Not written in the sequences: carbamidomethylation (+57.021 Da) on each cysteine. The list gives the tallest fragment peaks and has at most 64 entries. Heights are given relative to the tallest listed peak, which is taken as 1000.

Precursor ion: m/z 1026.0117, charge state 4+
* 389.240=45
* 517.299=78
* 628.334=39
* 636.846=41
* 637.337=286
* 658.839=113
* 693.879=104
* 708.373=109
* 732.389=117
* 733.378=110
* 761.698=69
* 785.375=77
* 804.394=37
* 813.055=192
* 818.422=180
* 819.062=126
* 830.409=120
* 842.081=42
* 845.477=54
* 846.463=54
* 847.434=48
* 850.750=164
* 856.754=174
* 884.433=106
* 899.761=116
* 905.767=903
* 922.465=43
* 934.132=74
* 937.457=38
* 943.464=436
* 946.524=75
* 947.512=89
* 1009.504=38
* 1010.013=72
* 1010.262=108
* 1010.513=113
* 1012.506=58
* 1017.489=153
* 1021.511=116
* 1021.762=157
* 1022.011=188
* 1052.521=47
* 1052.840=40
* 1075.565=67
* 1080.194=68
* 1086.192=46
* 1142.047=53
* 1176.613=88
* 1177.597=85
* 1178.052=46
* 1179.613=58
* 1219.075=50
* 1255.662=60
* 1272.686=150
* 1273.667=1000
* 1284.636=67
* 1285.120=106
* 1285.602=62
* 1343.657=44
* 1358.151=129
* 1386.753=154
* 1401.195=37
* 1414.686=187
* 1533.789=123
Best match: EGRVISHAISEHVEDAGVHSGDATLM[+15.9949]LPTQ[+0.9840]TISQGAIEK
Estimated confidence: medium, 70%
Next best: EGRVISHAISEHVEDAGVHSGDATLM[+15.9949]LPTQTISQ[+0.9840]GAIEK - very low, 20%
These differ only in where the modification sits.
Taxon: Mus musculus | Neutral mass: 4100.018 Da
Matched peaks (best match): y3 = 389.240 | y5 = 517.299 | y6-NH3 = 628.334 | y12++ = 637.337 | b12++ = 658.839 | y13++ = 693.879 | b13++ = 708.373 | y7 = 732.389 | b22+++ = 761.698 | b23+++ = 785.375 | b24+++ = 819.062 | b15++ = 830.409 | y8 = 845.477 | b25+++ = 856.754 | b26+++ = 905.767 | b27+++ = 943.464 | y9 = 946.524 | b29+++ = 1009.504 | precursor-CH4SO++++ = 1010.013 | precursor-CH4SO++++ isotope = 1010.262 | precursor-CH4SO++++ 2nd isotope = 1010.513 | b19++ = 1012.506 | precursor-H2O++++ = 1021.511 | precursor-NH3++++ = 1021.762 | precursor-NH3++++ isotope = 1022.011 | b30+++ = 1052.521 | y10 = 1075.565 | b31+++ = 1086.192 | b22++ = 1142.047 | y11 = 1176.613 | y23-NH3++ = 1177.597 | b11 = 1179.613 | b24-H2O++ = 1219.075 | y12-H2O = 1255.662 | y12 = 1273.667 | b25++ = 1284.636 | y26++ = 1343.657 | b26++ = 1358.151 | y13 = 1386.753 | b27++ = 1414.686 | y14 = 1533.789

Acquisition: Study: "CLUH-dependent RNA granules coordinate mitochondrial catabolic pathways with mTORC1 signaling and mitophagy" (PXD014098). Taxon: Mus musculus. Sample details: material: primary hepatocytes; genotype: liver-specific Cluh knockout. Digested with trypsin. Acquisition details: instrument Q Exactive, fragmentation HCD.